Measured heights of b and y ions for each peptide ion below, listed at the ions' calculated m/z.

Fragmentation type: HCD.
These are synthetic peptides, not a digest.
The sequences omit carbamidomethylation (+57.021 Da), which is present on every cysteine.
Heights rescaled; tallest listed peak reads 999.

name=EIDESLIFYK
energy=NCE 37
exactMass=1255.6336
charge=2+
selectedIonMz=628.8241
Peak m/z	RelativeIntensity	ion
147.1128	549	y(1)+
243.1339	90	b(2)+
310.1761	799	y(2)+
342.2100	10	y(5)++
358.1609	40	b(3)+
457.2445	999	y(3)+
570.3286	370	y(4)+
574.2355	40	b(5)+
683.4127	130	y(5)+
687.3196	30	b(6)+
770.4447	290	y(6)+
899.4873	90	y(7)+
1014.5142	210	y(8)+
1127.5983	10	y(9)+
$$$$

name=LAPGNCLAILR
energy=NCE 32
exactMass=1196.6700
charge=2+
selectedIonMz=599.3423
Peak m/z	RelativeIntensity	ion
175.1190	40	y(1)+
185.1284	30	b(2)+
288.2030	30	y(2)+
401.2871	30	y(3)+
472.3242	70	y(4)+
507.2817	999	y(9)++
542.8002	40	y(10)++
585.4083	60	y(5)+
613.2762	20	b(6)+
726.3604	10	b(7)+
745.4389	60	y(6)+
859.4818	60	y(7)+
916.5033	170	y(8)+
1013.5561	140	y(9)+
$$$$

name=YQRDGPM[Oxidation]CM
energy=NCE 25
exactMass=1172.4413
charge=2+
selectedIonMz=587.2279
Peak m/z	RelativeIntensity	ion
150.0583	100	y(1)+
292.1292	270	b(2)+
310.0890	799	y(2)+
359.1694	20	b(6)++
432.6871	230	b(7)++
448.2303	210	b(3)+
457.1244	60	y(3)+
505.6963	80	y(8)++
512.7024	460	b(8)++
554.1771	190	y(4)+
563.2573	180	b(4)+
611.1986	120	y(5)+
620.2787	240	b(5)+
717.3315	50	b(6)+
726.2255	100	y(6)+
864.3669	999	b(7)+
882.3267	719	y(7)+
1010.3853	130	y(8)+
1024.3975	110	b(8)+
$$$$

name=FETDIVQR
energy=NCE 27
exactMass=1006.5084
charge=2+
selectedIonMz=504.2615
Peak m/z	RelativeIntensity	ion
175.1190	40	y(1)+
277.1183	380	b(2)+
303.1775	60	y(2)+
366.2060	20	y(6)++
378.1660	40	b(3)+
402.2459	150	y(3)+
493.1929	40	b(4)+
515.3300	150	y(4)+
606.2770	10	b(5)+
630.3569	190	y(5)+
731.4046	999	y(6)+
860.4472	160	y(7)+
$$$$

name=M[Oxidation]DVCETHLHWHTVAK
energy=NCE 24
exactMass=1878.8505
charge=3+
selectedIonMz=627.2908
Peak m/z	RelativeIntensity	ion
147.1128	40	y(1)+
218.1499	70	y(2)+
263.0696	260	b(2)+
317.2183	20	y(3)+
362.1380	260	b(3)+
418.2660	20	y(4)+
439.7352	60	y(7)++
445.1626	20	b(7)++
496.2773	50	y(8)++
501.7046	10	b(8)++
522.1687	20	b(4)+
555.3250	40	y(5)+
564.8067	50	y(9)++
570.2341	50	b(9)++
615.3306	140	y(10)++
651.2113	10	b(5)+
663.2737	20	b(10)++
679.8518	170	y(11)++
731.8032	20	b(11)++
741.4042	80	y(6)+
759.8672	999	y(12)++
782.3270	20	b(12)++
809.4014	569	y(13)++
831.8612	30	b(13)++
866.9149	310	y(14)++
878.4631	80	y(7)+
889.3179	20	b(7)+
$$$$

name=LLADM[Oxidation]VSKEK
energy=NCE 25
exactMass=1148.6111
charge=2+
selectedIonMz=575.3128
Peak m/z	RelativeIntensity	ion
147.1128	100	y(1)+
227.1754	519	b(2)+
276.1554	70	y(2)+
298.2125	90	b(3)+
369.1967	10	y(6)++
404.2504	40	y(3)+
413.2395	80	b(4)+
426.7102	30	y(7)++
462.2288	709	y(8)++
491.2824	100	y(4)+
502.2601	10	b(9)++
518.7708	500	y(9)++
560.2748	20	b(5)+
590.3508	50	y(5)+
659.3433	40	b(6)+
737.3862	110	y(6)+
746.3753	20	b(7)+
852.4131	220	y(7)+
874.4703	30	b(8)+
923.4503	999	y(8)+
1003.5129	120	b(9)+
1036.5343	60	y(9)+
$$$$